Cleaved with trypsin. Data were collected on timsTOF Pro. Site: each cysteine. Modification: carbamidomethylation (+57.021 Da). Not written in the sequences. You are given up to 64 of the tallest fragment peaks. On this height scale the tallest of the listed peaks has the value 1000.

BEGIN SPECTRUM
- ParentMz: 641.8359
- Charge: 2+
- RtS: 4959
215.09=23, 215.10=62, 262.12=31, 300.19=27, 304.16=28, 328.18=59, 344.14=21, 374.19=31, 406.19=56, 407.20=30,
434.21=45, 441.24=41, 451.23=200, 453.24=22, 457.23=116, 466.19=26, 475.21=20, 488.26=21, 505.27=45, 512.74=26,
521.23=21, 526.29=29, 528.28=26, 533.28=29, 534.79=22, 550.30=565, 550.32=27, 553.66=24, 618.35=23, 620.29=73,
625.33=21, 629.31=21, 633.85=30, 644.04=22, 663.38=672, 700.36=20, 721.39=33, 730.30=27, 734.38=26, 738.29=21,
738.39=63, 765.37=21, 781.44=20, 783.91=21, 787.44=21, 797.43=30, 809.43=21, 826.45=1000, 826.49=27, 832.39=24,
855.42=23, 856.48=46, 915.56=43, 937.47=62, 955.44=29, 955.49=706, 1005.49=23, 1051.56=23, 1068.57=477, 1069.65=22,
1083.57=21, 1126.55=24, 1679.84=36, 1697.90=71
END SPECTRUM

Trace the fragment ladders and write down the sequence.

The neutral mass calculated from the precursor m/z 641.8359 and charge 2+ is 1281.657 Da.

The y ions, taken from the C-terminus, build up from water plus a proton (19.018):
y2 304.16: +285.14 = a gap (could be E + R, or V + W, in either order)
y3 451.23: +147.07 = F
y4 550.30: +99.07 = V
y5 663.38: +113.08 = L/I
y6 826.45: +163.07 = Y
y7 955.49: +129.04 = E
y8 1068.57: +113.08 = L/I
Difference between MH+ and the last y ion: 214.09 = a gap (could be D + V, in either order)

b series, read from the N-terminus, starting from a proton (1.007):
b2 215.10: +214.09 = a gap (could be D + V, in either order)
b3 328.18: +113.08 = L/I
b4 457.23: +129.05 = E
b5 620.29: +163.06 = Y

What the steps support is [gap 214.09]LEYLVF[gap 285.14]; they leave the rest open. Mass does not tell L from I, so L stands for either.

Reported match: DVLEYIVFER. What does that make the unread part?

Gap 214.09 -> DV (214.095)
Gap 285.14 -> ER (285.144)
Whole peptide: calculated 1281.661 Da, measured 1281.657.

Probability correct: 99%
Fragment annotation: {"304.16": "y(2)", "451.23": "y(3)", "550.30": "y(4)", "663.38": "y(5)", "826.45": "y(6)", "955.49": "y(7)", "1068.57": "y(8)", "534.79": "y(8)(2+)", "215.10": "b(2)", "328.18": "b(3)", "457.23": "b(4)", "620.29": "b(5)", "434.21": "y(3)-NH3", "533.28": "y(4)-NH3", "809.43": "y(6)-NH3", "937.47": "y(7)-H2O", "1051.56": "y(8)-NH3", "526.29": "y(8)-NH3(2+)", "300.19": "a(3)", "406.19": "internal LEY"}